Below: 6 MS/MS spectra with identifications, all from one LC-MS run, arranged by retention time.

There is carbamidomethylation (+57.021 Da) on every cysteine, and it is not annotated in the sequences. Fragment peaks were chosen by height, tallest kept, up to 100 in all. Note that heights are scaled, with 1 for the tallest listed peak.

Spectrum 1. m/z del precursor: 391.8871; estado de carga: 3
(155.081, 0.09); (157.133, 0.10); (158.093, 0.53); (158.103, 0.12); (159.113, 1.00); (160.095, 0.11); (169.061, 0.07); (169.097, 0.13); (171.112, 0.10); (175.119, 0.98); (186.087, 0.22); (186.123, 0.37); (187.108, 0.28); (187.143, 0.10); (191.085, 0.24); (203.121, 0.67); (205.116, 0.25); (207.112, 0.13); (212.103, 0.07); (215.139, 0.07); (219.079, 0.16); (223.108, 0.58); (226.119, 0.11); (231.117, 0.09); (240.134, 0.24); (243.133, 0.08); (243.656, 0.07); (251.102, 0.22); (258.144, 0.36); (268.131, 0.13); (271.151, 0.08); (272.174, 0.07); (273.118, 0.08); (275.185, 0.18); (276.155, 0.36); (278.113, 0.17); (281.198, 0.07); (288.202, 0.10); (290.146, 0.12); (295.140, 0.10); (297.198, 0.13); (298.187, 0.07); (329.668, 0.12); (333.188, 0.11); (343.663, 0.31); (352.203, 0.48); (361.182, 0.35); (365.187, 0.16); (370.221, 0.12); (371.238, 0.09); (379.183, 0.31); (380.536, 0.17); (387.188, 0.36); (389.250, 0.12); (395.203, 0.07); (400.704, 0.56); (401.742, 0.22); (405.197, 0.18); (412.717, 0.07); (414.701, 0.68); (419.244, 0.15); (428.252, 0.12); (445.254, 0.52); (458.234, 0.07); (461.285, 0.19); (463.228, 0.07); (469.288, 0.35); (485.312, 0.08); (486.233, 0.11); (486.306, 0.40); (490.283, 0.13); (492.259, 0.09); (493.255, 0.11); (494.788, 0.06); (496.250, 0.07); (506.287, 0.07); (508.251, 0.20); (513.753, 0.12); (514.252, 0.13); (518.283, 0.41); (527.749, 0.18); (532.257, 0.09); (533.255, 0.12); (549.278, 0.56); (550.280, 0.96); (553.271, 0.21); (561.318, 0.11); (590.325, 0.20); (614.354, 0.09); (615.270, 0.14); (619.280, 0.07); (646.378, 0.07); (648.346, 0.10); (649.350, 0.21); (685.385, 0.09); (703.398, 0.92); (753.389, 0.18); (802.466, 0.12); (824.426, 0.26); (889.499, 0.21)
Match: NAVSVGKIEEK
Match confidence: firm
Alternative assignments: none close
Elemental formula: C50H88N14O18
Intensity explained: 24%
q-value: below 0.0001
Protein's organism: Ruegeria pomeroyi
Residues the ladder does not order: N1-A2, E10-K11
Peak assignments: {"a2": 158.093, "b2-NH3": 169.061, "b2": 186.087, "y2-H2O": 258.144, "b3-NH3": 268.131, "y2": 276.155, "y6++": 352.203, "y3-H2O": 387.188, "y3": 405.197, "int. GKIE": 428.252, "y8++": 445.254, "y9++": 494.788, "y4": 518.283, "y5": 646.378, "y6-H2O": 685.385, "y6": 703.398, "y7": 802.466, "y8": 889.499}
Likely also present: MSMAYETGKR (3+, m/z 391.85): y1 175.119, b2 219.079, y4 461.285, y5 590.325, y6 753.389, y7 824.426

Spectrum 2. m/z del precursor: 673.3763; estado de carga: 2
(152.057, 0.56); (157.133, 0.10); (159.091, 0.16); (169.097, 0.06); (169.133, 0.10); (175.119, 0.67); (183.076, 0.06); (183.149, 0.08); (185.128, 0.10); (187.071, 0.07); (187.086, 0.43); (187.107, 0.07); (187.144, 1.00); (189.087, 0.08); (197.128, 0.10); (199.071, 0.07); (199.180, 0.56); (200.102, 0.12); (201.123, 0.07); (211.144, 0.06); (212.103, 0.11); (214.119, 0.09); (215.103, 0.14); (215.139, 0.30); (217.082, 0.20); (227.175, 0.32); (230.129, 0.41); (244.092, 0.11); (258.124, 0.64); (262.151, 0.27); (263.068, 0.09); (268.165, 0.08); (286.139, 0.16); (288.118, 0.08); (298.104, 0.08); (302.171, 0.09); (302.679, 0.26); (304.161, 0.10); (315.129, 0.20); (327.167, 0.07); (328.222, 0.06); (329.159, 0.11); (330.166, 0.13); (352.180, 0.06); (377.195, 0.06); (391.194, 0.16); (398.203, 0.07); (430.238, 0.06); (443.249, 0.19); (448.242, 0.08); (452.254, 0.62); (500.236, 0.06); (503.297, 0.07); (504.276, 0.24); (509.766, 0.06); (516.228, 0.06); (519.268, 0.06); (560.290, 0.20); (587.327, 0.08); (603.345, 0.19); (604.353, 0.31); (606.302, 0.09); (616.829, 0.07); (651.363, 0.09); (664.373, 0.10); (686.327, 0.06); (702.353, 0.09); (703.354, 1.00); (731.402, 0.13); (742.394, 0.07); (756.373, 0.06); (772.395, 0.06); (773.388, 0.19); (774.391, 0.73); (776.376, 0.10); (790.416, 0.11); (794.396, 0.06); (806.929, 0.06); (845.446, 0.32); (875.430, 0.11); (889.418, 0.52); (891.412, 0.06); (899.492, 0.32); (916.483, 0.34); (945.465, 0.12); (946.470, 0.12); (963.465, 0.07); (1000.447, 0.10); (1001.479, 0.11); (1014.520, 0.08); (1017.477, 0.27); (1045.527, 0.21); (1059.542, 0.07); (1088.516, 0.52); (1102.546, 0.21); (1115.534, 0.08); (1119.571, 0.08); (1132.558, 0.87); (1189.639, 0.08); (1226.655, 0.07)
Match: LITDIADTATRR
Match confidence: firm
Alternative assignments: none close
Elemental formula: C56H100N18O20
Intensity explained: 22%
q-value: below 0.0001
Protein's organism: Ruegeria pomeroyi
Residues the ladder does not order: A6-D7, T8-R11
Peak assignments: {"y1": 175.119, "a2": 199.180, "b2": 227.175, "int. ADT": 288.118, "b3": 328.222, "int. ITD": 330.166, "int. TATR": 430.238, "b4": 443.249, "y8++": 452.254, "y9++": 509.766, "y10++": 560.290, "y5-NH3": 587.327, "y5": 604.353, "y11++": 616.829, "precursor-H2O++": 664.373, "y6-NH3": 702.353, "b7": 742.394, "y7-NH3": 773.388, "y7": 790.416, "y10-NH3": 1102.546, "y10": 1119.571}
Likely also present: TLSEANQVLESR (2+, m/z 673.85): b2 215.139, y2 262.151, b3 302.171, y3 391.194, y4 504.276, y5 603.345, y6 731.402, y7 845.446, y8 916.483, y9 1045.527, y10 1132.558

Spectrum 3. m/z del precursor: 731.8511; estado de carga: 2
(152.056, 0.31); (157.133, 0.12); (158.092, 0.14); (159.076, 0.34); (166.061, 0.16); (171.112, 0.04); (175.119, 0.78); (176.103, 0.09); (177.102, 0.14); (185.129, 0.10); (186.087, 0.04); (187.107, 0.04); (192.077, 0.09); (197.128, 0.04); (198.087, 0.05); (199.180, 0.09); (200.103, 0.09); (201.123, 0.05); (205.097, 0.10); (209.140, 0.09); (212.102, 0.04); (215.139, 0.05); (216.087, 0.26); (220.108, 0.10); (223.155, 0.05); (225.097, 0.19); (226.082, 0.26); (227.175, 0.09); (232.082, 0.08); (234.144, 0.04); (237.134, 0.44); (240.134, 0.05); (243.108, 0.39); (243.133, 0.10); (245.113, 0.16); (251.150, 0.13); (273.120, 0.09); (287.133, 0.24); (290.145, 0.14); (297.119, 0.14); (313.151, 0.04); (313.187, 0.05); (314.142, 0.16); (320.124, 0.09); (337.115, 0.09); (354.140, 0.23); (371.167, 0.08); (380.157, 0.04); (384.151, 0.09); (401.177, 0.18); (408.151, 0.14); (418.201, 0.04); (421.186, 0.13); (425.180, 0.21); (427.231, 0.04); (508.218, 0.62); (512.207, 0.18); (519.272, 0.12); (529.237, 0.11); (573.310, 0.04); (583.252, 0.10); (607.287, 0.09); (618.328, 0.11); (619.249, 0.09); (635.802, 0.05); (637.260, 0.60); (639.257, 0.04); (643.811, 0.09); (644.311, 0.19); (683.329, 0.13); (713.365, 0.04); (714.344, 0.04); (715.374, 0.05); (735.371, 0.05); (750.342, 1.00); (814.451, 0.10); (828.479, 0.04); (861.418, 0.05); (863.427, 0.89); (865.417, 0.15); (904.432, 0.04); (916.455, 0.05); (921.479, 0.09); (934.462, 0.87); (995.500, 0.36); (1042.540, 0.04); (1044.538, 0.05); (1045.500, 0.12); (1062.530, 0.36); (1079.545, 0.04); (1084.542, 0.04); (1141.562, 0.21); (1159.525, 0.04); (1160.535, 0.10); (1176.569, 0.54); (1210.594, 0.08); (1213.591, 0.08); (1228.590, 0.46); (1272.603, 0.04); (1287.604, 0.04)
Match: SAQNQALLESMDR
Match confidence: firm
Alternative assignments: none close
Elemental formula: C58H99N19O23S
Intensity explained: 56%
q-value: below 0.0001
Protein's organism: Ruegeria pomeroyi
Residues the ladder does not order: S1-A2
Peak assignments: {"int. AL-CO": 157.133, "y1-NH3": 158.092, "b2": 159.076, "y1": 175.119, "int. AL": 185.129, "int. LL-CO": 199.180, "int. AQ": 200.103, "int. LE-CO": 215.139, "int. LL": 227.175, "int. QN": 243.108, "int. LE": 243.133, "y2-NH3": 273.120, "b3": 287.133, "y2": 290.145, "int. QAL": 313.187, "int. QNQ": 371.167, "b4-NH3": 384.151, "b4": 401.177, "y3": 421.186, "int. NQAL": 427.231, "y4": 508.218, "b5-NH3": 512.207, "b5": 529.237, "b6-NH3": 583.252, "y5-H2O": 619.249, "y5": 637.260, "y11-H2O++": 643.811, "y6": 750.342, "y7": 863.427, "y8-H2O": 916.455, "y8": 934.462, "y9-NH3": 1045.500, "y9": 1062.530, "y10": 1176.569, "y11-NH3": 1287.604}

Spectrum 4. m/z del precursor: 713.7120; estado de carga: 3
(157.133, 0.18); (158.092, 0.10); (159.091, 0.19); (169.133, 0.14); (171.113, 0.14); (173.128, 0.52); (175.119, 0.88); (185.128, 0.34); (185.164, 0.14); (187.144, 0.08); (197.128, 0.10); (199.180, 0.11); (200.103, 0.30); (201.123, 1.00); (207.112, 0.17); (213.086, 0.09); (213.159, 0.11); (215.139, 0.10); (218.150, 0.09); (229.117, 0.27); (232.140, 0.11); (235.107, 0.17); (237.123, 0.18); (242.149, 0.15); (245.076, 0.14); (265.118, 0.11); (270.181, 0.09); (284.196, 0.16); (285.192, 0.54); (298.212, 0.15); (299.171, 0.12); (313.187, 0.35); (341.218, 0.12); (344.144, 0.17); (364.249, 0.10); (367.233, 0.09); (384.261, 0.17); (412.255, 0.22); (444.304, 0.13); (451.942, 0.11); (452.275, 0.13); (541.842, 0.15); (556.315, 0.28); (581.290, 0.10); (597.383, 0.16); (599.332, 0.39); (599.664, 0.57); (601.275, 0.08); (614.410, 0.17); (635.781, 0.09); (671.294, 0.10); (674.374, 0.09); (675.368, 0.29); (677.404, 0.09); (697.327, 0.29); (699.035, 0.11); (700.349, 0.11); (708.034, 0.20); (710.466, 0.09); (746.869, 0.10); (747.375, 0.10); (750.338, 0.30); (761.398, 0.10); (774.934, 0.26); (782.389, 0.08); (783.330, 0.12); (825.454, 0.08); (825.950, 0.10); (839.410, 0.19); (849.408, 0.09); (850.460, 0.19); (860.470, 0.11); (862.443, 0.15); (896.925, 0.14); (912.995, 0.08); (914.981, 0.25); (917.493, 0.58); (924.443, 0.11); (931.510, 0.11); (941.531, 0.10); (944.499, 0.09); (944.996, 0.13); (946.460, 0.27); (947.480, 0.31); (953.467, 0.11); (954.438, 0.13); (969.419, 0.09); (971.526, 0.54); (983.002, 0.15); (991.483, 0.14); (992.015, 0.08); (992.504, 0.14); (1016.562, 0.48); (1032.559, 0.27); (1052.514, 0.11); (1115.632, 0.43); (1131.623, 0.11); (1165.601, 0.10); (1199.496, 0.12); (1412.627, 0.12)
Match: DIDETPDRDAAAAALAVLRR
Match confidence: firm
Alternative assignments: none close
Elemental formula: C89H151N29O32
Intensity explained: 33%
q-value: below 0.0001
Protein's organism: Ruegeria pomeroyi
Residues the ladder does not order: E4-P6, R8-D9, A16-V17, L18-R19
Peak assignments: {"y1-NH3": 158.092, "y1": 175.119, "a2": 201.123, "b2": 229.117, "int. LAV": 284.196, "b3": 344.144, "y6++": 364.249, "y3": 444.304, "y11++": 541.842, "y5-NH3": 597.383, "y17+++": 599.332, "y17+++ isotope": 599.664, "y5": 614.410, "b12++": 635.781, "b6": 671.294, "y19+++": 675.368, "y13++": 677.404, "precursor-NH3+++": 708.034, "y6-NH3": 710.466, "y15-NH3++": 774.934, "y16-NH3++": 825.454, "y16-NH3++ isotope": 825.950, "b17-H2O++": 839.410, "y18-NH3++": 947.480, "b19++": 983.002, "b14": 1412.627}

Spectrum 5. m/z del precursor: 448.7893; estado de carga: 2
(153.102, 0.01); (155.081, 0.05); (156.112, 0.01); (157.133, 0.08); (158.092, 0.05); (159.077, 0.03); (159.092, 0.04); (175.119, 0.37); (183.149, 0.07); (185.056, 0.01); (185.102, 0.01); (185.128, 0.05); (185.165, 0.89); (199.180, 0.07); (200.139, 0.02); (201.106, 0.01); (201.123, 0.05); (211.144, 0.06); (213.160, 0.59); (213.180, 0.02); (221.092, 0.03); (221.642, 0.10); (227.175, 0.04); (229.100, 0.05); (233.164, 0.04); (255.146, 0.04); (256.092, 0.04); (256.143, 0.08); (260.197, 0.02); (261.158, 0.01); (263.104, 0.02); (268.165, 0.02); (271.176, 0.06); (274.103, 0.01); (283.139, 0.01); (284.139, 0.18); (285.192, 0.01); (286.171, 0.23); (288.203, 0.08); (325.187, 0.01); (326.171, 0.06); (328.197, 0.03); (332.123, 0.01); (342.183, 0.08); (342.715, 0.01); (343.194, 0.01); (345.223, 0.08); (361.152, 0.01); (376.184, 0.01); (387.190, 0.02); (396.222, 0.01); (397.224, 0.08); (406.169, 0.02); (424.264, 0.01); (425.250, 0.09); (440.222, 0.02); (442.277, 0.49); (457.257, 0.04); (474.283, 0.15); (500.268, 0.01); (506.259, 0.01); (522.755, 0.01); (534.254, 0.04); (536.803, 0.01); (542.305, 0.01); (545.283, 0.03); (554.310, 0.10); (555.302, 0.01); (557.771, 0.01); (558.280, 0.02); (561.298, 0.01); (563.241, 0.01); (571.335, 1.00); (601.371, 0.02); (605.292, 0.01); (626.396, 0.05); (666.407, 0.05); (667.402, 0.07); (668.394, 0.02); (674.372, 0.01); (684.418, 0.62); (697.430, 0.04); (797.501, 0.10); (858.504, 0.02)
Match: VILPWLR
Match confidence: firm
Alternative assignments: none close
Elemental formula: C45H73N11O8
Intensity explained: 69%
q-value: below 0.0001
Protein's organism: Ruegeria pomeroyi
Residues the ladder does not order: none
Peak assignments: {"y1-NH3": 158.092, "Imm-W": 159.092, "y1": 175.119, "int. LP-CO": 183.149, "a2": 185.165, "int. IL-CO": 199.180, "int. LP": 211.144, "b2": 213.160, "int. IL": 227.175, "int. PW-CO": 256.143, "y2-NH3": 271.176, "int. PW": 284.139, "y4++": 286.171, "y2": 288.203, "y5++": 342.715, "int. LPW": 397.224, "y3-NH3": 457.257, "y3": 474.283, "y4-NH3": 554.310, "y4": 571.335, "y5": 684.418, "y6": 797.501}
Likely also present: LFDSAIAAIPGLR (3+, m/z 448.59): b2 261.158, y3 345.223, b3 376.184, y4 442.277, b5 534.254, y6 626.396, y7 697.430

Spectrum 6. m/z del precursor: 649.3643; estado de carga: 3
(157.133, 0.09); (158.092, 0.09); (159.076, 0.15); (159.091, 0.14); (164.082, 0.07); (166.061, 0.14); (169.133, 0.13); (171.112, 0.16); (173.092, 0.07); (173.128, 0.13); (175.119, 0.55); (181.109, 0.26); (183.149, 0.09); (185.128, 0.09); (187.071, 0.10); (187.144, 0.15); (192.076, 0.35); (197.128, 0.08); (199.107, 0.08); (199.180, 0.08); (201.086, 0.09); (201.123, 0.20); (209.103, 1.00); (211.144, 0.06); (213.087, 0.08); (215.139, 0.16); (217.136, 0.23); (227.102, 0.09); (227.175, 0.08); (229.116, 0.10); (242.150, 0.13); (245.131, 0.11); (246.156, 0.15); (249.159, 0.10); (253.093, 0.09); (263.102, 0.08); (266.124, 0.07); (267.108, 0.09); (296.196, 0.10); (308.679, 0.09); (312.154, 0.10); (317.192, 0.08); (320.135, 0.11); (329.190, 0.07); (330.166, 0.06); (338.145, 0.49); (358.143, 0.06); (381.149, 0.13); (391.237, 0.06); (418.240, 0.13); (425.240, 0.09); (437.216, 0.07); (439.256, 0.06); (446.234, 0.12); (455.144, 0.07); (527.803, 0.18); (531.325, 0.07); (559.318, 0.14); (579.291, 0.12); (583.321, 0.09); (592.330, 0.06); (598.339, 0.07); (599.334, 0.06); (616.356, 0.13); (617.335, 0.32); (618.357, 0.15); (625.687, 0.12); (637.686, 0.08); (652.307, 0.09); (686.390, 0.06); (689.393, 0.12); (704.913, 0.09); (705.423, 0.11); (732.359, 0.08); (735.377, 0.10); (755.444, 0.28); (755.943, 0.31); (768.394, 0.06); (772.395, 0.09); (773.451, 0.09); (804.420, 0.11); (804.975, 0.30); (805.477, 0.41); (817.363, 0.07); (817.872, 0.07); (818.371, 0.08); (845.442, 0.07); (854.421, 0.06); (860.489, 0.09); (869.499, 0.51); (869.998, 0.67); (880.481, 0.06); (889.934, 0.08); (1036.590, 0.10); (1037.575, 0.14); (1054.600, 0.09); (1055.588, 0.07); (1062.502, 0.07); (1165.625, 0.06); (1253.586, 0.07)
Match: AHEVTLLQPLLDAVRDR
Match confidence: good
Alternative assignments: none close
Elemental formula: C85H144N26O26
Intensity explained: 46%
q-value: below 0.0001
Protein's organism: Ruegeria pomeroyi
Residues the ladder does not order: L6-Q8, P9-D12, A13-D16
Peak assignments: {"y1-NH3": 158.092, "y1": 175.119, "a2": 181.109, "b2": 209.103, "y5++": 308.679, "int. EVT-H2O": 312.154, "b3-H2O": 320.135, "int. EVT": 330.166, "b3": 338.145, "b4": 437.216, "int. PLLD": 439.256, "y9++": 527.803, "y10-NH3++": 583.321, "y5-H2O": 598.339, "y5": 616.356, "y16+++": 625.687, "y12++": 704.913, "y13++": 755.444, "y13++ isotope": 755.943, "y14++": 804.975, "y14++ isotope": 805.477, "y15-H2O++": 860.489, "y15++": 869.499, "y15++ isotope": 869.998, "y9-H2O": 1036.590, "y9-NH3": 1037.575, "y9": 1054.600, "y10-NH3": 1165.625}

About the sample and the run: Species in the dataset: Alteromonas macleodii and Ruegeria pomeroyi DSS-3. The sample: strain: DSS-3; material: cells; medium: glucose + acetate. Digestion of the proteins employed trypsin. Source instrument: Orbitrap Fusion.